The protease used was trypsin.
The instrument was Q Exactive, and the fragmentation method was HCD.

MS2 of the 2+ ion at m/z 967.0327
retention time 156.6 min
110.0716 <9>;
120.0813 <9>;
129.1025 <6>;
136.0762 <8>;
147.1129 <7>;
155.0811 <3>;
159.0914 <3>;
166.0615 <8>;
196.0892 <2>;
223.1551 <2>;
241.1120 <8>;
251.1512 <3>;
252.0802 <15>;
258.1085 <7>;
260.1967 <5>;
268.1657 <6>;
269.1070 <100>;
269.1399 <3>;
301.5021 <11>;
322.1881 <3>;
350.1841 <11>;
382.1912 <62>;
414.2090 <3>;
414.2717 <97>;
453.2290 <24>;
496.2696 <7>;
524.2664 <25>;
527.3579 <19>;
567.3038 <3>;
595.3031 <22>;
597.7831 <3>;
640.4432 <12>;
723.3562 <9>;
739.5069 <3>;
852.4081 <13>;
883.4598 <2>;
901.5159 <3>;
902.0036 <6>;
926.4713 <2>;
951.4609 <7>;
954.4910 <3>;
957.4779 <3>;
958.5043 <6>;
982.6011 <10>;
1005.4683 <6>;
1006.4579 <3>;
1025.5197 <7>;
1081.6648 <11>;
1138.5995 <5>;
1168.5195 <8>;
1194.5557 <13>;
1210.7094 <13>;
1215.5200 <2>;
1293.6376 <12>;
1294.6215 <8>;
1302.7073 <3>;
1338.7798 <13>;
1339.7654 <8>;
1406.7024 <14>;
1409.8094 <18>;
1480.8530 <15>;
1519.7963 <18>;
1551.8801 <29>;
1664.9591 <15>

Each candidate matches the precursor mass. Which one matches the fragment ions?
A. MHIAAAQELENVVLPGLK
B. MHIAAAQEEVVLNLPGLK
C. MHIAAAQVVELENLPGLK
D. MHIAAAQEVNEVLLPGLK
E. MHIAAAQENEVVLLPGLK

Choice D, MHIAAAQEVNEVLLPGLK. The b and y ion matches total 21 for A, 21 for B, 19 for C, 28 for D and 26 for E.

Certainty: 0.99
Ions assigned:
ion	m/z
b2+	269.1070
y4+	414.2717
b3+	382.1912
y15+	1551.8801
b5+	524.2664
b4+	453.2290
b6+	595.3031
y5+	527.3579
y13+	1409.8094
b14+	1519.7963
y14+	1480.8530
y16+	1664.9591
b13+	1406.7024
b8+	852.4081
y12+	1338.7798
b11+	1194.5557
y11+	1210.7094
b12+	1293.6376
y6+	640.4432
y10+	1081.6648
y9+	982.6011
immonium H	110.0716
b7+	723.3562
a2+	241.1120
y1+	147.1129
a5+	496.2696
b9+	951.4609
int QE	258.1085
int LPG	268.1657
y1-H2O+	129.1025
y2+	260.1967
b11++	597.7831
int PG	155.0811
int HI	251.1512
y17++	901.5159
int HIA	322.1881
y7+	739.5069
int HI-CO	223.1551